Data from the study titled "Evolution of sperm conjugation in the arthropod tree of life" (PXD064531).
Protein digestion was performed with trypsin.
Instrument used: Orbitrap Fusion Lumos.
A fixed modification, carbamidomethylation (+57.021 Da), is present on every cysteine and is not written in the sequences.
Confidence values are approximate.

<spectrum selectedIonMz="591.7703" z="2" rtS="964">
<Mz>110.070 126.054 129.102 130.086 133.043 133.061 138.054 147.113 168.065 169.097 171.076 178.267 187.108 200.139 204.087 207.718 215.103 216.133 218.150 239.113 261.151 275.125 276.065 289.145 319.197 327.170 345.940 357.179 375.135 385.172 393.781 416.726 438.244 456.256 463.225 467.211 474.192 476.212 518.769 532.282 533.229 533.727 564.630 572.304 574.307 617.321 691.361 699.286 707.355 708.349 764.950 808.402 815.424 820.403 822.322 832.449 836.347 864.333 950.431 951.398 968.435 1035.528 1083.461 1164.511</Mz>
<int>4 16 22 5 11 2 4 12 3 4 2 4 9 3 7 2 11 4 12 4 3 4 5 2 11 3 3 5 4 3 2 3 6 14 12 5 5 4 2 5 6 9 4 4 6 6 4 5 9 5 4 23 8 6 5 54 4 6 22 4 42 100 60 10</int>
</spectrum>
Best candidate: VDCTNHHTAK
Chance of being right: 99%
PTMs: only the fixed ones
Formula: C47H75N17O17S
Theoretical neutral mass: 1181.5248 Da
Intensity explained: 51%
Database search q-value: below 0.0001
Protein match: N-acetyltransferase domain-containing protein (g.21942, A0A1B6FGQ4)
Measured neutral mass: 1181.526 Da
Annotation:
  1083.461 y9
  968.435 y8
  808.402 y7
  129.102 y1-H2O
  950.431 y8-H2O
  456.256 y4
  147.113 y1
  218.150 y2
  319.197 y3
  133.043 imm. C(cam)
  215.103 b2
  533.727 y9-NH3++
  187.108 a2
  707.355 y6
  864.333 b7
  533.229 y9-H2O++
  438.244 y4-H2O
  474.192 b8-H2O++
  276.065 int(DC)
  130.086 y1-NH3
  375.135 b3
  476.212 y8-NH3++
  275.125 int(HH)
  110.070 imm. H
  836.347 a7
  239.113 int(HT)
  200.139 y2-H2O